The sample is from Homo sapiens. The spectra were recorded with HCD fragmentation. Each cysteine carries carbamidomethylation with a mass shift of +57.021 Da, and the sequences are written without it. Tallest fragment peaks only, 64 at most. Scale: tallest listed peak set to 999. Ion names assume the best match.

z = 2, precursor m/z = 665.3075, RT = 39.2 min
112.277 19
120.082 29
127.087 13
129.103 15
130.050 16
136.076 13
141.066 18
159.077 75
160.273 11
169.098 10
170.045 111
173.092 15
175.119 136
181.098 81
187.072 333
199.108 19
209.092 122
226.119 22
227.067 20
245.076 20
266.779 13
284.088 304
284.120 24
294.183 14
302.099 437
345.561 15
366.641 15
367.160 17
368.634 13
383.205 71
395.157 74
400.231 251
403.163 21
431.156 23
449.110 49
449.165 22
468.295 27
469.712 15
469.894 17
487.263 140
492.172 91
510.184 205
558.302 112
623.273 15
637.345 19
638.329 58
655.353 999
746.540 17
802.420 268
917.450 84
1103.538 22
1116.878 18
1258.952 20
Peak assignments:
  120.082 F immonium
  141.066 internal AS-H2O
  159.077 internal AS
  169.098 internal PA
  175.119 y1
  187.072 internal GE
  199.108 a2
  209.092 b2-H2O
  226.119 internal PQ
  227.067 internal ED-H2O
  245.076 internal ED
  284.088 internal GED-H2O
  302.099 internal GED
  383.205 y3-NH3
  395.157 b4-H2O
  400.231 y3
  449.165 internal GEDF
  487.263 y4
  510.184 b5-H2O
  558.302 y5
  637.345 y6-H2O
  638.329 y6-NH3
  655.353 y6
  802.420 y7
  917.450 y8
Proposed peptide: EPGEDFPASPQR, probability 99%
Modifications: none | Precursor error: +0.6 ppm | Source protein: Cytoplasmic dynein 1 light intermediate chain 1 (DYNC1LI1, Q9Y6G9) | Location: 199-210 | Organism: Homo sapiens